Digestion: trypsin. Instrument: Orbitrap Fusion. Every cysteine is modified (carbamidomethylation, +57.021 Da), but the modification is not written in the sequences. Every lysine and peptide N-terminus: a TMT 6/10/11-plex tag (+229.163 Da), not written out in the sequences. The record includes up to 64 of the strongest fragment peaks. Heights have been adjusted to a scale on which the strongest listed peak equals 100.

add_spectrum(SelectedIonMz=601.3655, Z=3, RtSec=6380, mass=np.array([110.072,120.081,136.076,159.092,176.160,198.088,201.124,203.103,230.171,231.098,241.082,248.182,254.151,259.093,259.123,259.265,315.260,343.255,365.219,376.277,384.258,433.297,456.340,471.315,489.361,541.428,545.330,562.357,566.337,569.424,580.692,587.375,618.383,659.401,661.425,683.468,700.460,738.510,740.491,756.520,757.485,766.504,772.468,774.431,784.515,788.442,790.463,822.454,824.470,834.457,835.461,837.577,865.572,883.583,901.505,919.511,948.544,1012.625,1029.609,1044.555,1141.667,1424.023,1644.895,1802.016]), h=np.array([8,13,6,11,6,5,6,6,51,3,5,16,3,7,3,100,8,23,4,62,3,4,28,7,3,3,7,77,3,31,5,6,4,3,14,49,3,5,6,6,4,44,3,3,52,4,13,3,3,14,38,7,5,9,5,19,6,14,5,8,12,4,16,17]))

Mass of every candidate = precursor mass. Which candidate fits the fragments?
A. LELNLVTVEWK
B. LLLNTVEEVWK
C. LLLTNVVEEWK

Option B.

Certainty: 99%
Peak assignments: {"y1+": 376.277, "y2+": 562.357, "y3+": 661.425, "y4+": 790.463, "y5+": 919.511, "b1+": 343.255, "b2+": 456.340, "b3+": 569.424, "b4+": 683.468, "b5+": 784.515, "b6+": 883.583, "b7+": 1012.625, "b8+": 1141.667, "y2-NH3+": 545.330, "y5-H2O+": 901.505, "b5-H2O+": 766.504, "b6-H2O+": 865.572, "a1+": 315.260, "a3+": 541.428, "a5+": 756.520, "int. TV": 201.124, "int. EE-CO": 231.098, "int. EE-H2O": 241.082, "int. EE": 259.093, "imm W": 159.092, "whole tag": 230.171}